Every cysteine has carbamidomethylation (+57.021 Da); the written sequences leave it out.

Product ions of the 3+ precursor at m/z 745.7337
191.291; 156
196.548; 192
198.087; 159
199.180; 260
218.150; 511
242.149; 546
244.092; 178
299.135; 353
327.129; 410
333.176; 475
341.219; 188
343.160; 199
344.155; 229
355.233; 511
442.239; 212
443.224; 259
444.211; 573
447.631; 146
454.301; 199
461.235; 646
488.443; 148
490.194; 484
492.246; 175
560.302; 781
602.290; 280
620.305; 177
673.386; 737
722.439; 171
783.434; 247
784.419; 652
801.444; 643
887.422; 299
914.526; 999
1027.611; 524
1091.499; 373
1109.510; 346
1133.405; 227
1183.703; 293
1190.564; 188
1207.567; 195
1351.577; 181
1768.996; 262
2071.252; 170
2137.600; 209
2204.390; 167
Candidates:
* QSGAYLTTTEGVLLQLVQDAK, probability 0.99
Monoisotopic mass: 2234.1794 Da
Share of listed intensity explained: 77%
Backbone bonds with an ion: 12 of 20
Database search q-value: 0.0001
From protein: Isochorismatase domain containing 2 (ISOC2, A0A671WEM9)
Position in protein: 150-170
Precursor neutral mass: 2234.179 Da
Residues whose order the peaks leave open: Q1-A4, Y5-L6, T7-E10, A20-K21
Peak assignments:
198.09 → b(2)-H2O+
218.15 → y(2)+
242.15 → LQ internal
244.09 → QD internal
327.13 → b(4)-NH3+
333.18 → y(3)+
341.22 → QLV internal
343.16 → VQD internal
344.16 → b(4)+
355.23 → LLQ internal
443.22 → y(4)-H2O+
444.21 → y(4)-NH3+
454.30 → VLLQ internal
461.24 → y(4)+
490.19 → b(5)-NH3+
560.30 → y(5)+
602.29 → b(6)-H2O+
620.31 → b(6)+
673.39 → y(6)+
783.43 → y(7)-H2O+
784.42 → y(7)-NH3+
801.44 → y(7)+
914.53 → y(8)+
1027.61 → y(9)+
1091.50 → b(11)-H2O+
1109.51 → b(11)+
1183.70 → y(11)+
1190.56 → b(12)-H2O+

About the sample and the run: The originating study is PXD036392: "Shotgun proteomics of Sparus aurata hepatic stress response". Organism(s): Sparus aurata. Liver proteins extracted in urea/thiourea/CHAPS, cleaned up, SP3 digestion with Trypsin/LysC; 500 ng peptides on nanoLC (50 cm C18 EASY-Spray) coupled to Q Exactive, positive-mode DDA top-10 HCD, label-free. Sample details: material: liver; trial: hypoxia; time: 48 h. Peptides were produced with trypsin as the protease. Instrument used: Q Exactive.